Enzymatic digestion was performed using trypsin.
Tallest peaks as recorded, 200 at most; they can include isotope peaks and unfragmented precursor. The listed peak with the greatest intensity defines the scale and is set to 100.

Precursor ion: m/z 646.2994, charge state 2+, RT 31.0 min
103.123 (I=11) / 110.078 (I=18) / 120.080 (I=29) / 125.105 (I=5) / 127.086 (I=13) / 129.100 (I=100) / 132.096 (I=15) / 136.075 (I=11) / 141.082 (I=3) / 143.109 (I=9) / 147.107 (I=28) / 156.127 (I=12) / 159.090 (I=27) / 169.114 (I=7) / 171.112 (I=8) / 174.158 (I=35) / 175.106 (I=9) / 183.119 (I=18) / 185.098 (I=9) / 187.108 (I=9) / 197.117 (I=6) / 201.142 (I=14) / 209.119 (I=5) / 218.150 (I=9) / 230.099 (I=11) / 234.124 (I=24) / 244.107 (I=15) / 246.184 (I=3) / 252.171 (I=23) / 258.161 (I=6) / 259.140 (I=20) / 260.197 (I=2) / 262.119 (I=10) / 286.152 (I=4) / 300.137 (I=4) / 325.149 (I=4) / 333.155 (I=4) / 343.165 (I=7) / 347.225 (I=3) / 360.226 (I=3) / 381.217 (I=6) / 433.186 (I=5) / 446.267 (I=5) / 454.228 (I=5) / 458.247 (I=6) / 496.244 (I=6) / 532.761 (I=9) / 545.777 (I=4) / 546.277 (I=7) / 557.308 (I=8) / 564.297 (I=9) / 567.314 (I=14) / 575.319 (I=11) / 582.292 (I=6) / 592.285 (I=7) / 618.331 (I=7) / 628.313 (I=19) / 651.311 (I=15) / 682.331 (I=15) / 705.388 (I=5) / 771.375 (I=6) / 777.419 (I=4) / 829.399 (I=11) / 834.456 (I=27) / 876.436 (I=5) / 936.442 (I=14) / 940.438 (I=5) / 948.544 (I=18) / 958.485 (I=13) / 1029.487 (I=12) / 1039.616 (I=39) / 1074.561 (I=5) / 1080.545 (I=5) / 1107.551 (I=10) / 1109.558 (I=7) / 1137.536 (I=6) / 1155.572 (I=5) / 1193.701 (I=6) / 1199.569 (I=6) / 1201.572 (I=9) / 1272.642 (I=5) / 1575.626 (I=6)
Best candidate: DFAEFN(+0.98)SVYAK (confidence 0.75)
Measured neutral mass: 1290.584 Da
Matched peaks:
m/z 120.08: immonium F
m/z 682.33: y6+
m/z 567.31: y5+
m/z 1029.49: y9+
m/z 136.08: immonium Y
m/z 829.40: y7+
m/z 218.15: y2+
m/z 381.22: y3+
m/z 940.44: y8-H2O+
m/z 333.16: y6-NH3++